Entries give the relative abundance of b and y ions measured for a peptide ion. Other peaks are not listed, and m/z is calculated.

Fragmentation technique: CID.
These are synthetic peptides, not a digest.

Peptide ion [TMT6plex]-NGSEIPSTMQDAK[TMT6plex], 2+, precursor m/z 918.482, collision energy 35
344.213 -> I=4 b1
376.276 -> I=14 y1
401.235 -> I=4 b2
447.313 -> I=77 y2
461.747 -> I=2 y6++
488.267 -> I=13 b3
505.263 -> I=2 y7++
553.789 -> I=3 y8++
562.340 -> I=14 y3
617.309 -> I=95 b4
674.853 -> I=1 y10++
690.398 -> I=9 y4
730.393 -> I=89 b5
746.879 -> I=2 y12++
821.439 -> I=10 y5
827.446 -> I=4 b6
1009.519 -> I=4 y7
1015.526 -> I=5 b8
1106.571 -> I=100 y8
1146.566 -> I=4 b9
1219.655 -> I=16 y9
1274.625 -> I=4 b10
1348.698 -> I=2 y10
1389.652 -> I=22 b11
1435.730 -> I=2 y11
1460.689 -> I=4 b12
1492.751 -> I=5 y12

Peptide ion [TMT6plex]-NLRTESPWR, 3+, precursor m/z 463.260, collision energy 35
175.119 -> I=28 y1
273.145 -> I=2 y4++
307.203 -> I=21 b3++
344.213 -> I=26 b1
357.727 -> I=5 b4++
361.198 -> I=6 y2
422.248 -> I=48 b5++
458.251 -> I=14 y3
466.241 -> I=5 y7++
514.290 -> I=14 b7++
522.783 -> I=7 y8++
545.283 -> I=55 y4
607.330 -> I=100 b8++
674.326 -> I=11 y5
775.373 -> I=20 y6
843.489 -> I=1 b5
930.521 -> I=1 b6
1027.573 -> I=1 b7

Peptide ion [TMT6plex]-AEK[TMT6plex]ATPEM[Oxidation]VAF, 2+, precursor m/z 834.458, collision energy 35
301.207 -> I=1 b1
430.250 -> I=3 b2
480.300 -> I=10 b5++
528.826 -> I=1 b6++
593.348 -> I=31 b7++
666.865 -> I=46 b8++
684.358 -> I=23 y10++
709.323 -> I=8 y6
716.400 -> I=74 b9++
751.918 -> I=100 b10++
787.508 -> I=5 b3
810.370 -> I=2 y7
858.545 -> I=6 b4
959.593 -> I=26 b5
1185.688 -> I=3 b7
1238.665 -> I=2 y9
1367.708 -> I=2 y10

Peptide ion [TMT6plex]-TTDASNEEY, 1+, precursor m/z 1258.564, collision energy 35
432.266 -> I=4 b2
547.292 -> I=67 b3
618.330 -> I=18 b4
705.362 -> I=15 b5
712.278 -> I=1 y6
819.405 -> I=26 b6
928.353 -> I=2 y8
948.447 -> I=64 b7
1077.490 -> I=100 b8

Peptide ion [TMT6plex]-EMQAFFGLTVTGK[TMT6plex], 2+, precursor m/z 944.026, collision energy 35
359.213 -> I=24 b1
376.276 -> I=23 y1
433.297 -> I=27 y2
490.253 -> I=33 b2
534.345 -> I=54 y3
618.312 -> I=67 b3
633.413 -> I=27 y4
635.374 -> I=1 y10++
689.349 -> I=69 b4
699.403 -> I=17 y11++
734.461 -> I=56 y5
836.417 -> I=88 b5
847.545 -> I=25 y6
904.567 -> I=100 y7
983.486 -> I=53 b6
1040.507 -> I=45 b7
1051.635 -> I=80 y8
1153.591 -> I=44 b8
1198.703 -> I=62 y9
1254.639 -> I=21 b9
1269.740 -> I=44 y10
1353.707 -> I=9 b10
1397.799 -> I=20 y11
1454.755 -> I=12 b11
1511.777 -> I=7 b12
1528.839 -> I=23 y12

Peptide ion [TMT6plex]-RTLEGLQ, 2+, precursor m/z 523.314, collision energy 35
260.160 -> I=4 y2
317.182 -> I=11 y3
365.226 -> I=69 b4++
386.271 -> I=100 b1
393.737 -> I=23 b5++
446.225 -> I=31 y4
450.279 -> I=64 b6++
487.319 -> I=25 b2
559.309 -> I=3 y5
600.403 -> I=7 b3
660.356 -> I=2 y6
729.446 -> I=11 b4
786.467 -> I=11 b5
899.551 -> I=44 b6

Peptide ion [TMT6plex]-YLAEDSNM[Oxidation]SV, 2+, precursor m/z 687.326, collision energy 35
205.118 -> I=15 y2
352.154 -> I=23 y3
393.234 -> I=31 b1
466.197 -> I=23 y4
506.318 -> I=62 b2
553.229 -> I=38 y5
577.355 -> I=69 b3
668.256 -> I=62 y6
706.397 -> I=100 b4
797.298 -> I=31 y7
821.424 -> I=62 b5
868.335 -> I=38 y8
908.456 -> I=46 b6
981.419 -> I=15 y9
1022.499 -> I=69 b7
1169.535 -> I=100 b8

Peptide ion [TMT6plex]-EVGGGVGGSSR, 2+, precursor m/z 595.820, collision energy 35
175.119 -> I=14 y1
232.117 -> I=1 y5++
262.151 -> I=6 y2
281.651 -> I=2 y6++
310.162 -> I=2 y7++
338.672 -> I=1 y8++
349.183 -> I=8 y3
359.213 -> I=77 b1
367.183 -> I=2 y9++
406.204 -> I=6 y4
416.717 -> I=7 y10++
458.281 -> I=46 b2
463.226 -> I=25 y5
515.303 -> I=38 b3
562.294 -> I=18 y6
572.324 -> I=38 b4
619.316 -> I=9 y7
629.346 -> I=40 b5
676.337 -> I=22 y8
728.414 -> I=55 b6
733.359 -> I=76 y9
785.435 -> I=31 b7
832.427 -> I=100 y10
842.457 -> I=31 b8
929.489 -> I=27 b9
1016.521 -> I=39 b10

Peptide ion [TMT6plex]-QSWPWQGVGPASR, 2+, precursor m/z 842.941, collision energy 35
358.229 -> I=19 b1
430.241 -> I=7 y4
445.261 -> I=26 b2
487.262 -> I=14 y5
527.775 -> I=3 y10++
586.331 -> I=10 y6
631.340 -> I=40 b3
643.352 -> I=17 y7
728.393 -> I=5 b4
771.411 -> I=17 y8
914.472 -> I=8 b5
957.490 -> I=10 y9
1042.531 -> I=12 b6
1054.543 -> I=100 y10
1099.552 -> I=9 b7
1198.621 -> I=19 b8
1240.622 -> I=14 y11
1255.642 -> I=9 b9
1327.654 -> I=34 y12
1510.764 -> I=9 b12

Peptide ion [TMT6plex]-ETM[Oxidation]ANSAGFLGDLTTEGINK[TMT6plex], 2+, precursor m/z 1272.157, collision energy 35
376.276 -> I=9 y1
460.260 -> I=5 b2
490.319 -> I=18 y2
607.296 -> I=5 b3
660.424 -> I=45 y4
789.467 -> I=14 y5
792.376 -> I=9 b5
797.438 -> I=5 y13++
879.408 -> I=9 b6
890.514 -> I=27 y6
950.445 -> I=18 b7
991.562 -> I=32 y7
1007.467 -> I=9 b8
1104.646 -> I=100 y8
1154.535 -> I=27 b9
1219.673 -> I=18 y9
1276.695 -> I=18 y10
1389.779 -> I=32 y11
1439.667 -> I=55 b12
1536.847 -> I=9 y12
1552.751 -> I=9 b13
1593.869 -> I=36 y13
1653.799 -> I=9 b14
1664.906 -> I=18 y14
1751.938 -> I=18 y15
1865.981 -> I=14 y16
1883.889 -> I=9 b16
1937.018 -> I=9 y17

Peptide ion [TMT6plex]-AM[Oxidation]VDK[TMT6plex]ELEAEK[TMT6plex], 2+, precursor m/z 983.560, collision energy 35
301.207 -> I=3 b1
376.276 -> I=21 y1
448.243 -> I=2 b2
505.318 -> I=9 y2
547.311 -> I=2 b3
574.823 -> I=1 b6++
576.355 -> I=36 y3
631.365 -> I=2 b7++
652.895 -> I=100 y7++
662.338 -> I=31 b4
695.886 -> I=4 b8++
705.398 -> I=10 y4
710.408 -> I=4 y8++
731.405 -> I=3 b9++
759.943 -> I=6 y9++
795.926 -> I=9 b10++
818.482 -> I=31 y5
833.460 -> I=8 y10++
947.525 -> I=6 y6
1019.596 -> I=1 b5
1148.639 -> I=12 b6
1261.723 -> I=6 b7
1304.783 -> I=68 y7
1390.765 -> I=23 b8
1419.810 -> I=8 y8
1461.802 -> I=3 b9
1518.878 -> I=3 y9
1590.845 -> I=17 b10
1665.913 -> I=2 y10

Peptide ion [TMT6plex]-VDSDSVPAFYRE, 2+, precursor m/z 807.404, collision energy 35
304.162 -> I=1 y2
329.239 -> I=10 b1
444.266 -> I=48 b2
467.225 -> I=3 y3
531.298 -> I=5 b3
614.293 -> I=4 y4
646.325 -> I=100 b4
685.330 -> I=2 y5
733.878 -> I=52 b11++
782.383 -> I=42 y6
832.425 -> I=38 b6
881.452 -> I=6 y7
929.478 -> I=2 b7
968.484 -> I=98 y8
1000.515 -> I=12 b8
1083.510 -> I=6 y9
1147.583 -> I=11 b9
1170.543 -> I=49 y10
1285.570 -> I=22 y11
1310.647 -> I=3 b10

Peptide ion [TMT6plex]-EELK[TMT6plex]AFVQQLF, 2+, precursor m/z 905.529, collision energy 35
359.213 -> I=2 b1
488.255 -> I=5 b2
515.321 -> I=6 b5++
535.287 -> I=1 y4
588.855 -> I=17 b6++
601.339 -> I=3 b3
634.356 -> I=2 y5
638.389 -> I=19 b7++
702.419 -> I=31 b8++
766.448 -> I=100 b9++
822.990 -> I=63 b10++
958.597 -> I=8 b4
1029.635 -> I=7 b5
1176.703 -> I=10 b6
1209.719 -> I=3 y8
1275.771 -> I=15 b7
1322.803 -> I=3 y9
1403.830 -> I=7 b8
1451.846 -> I=2 y10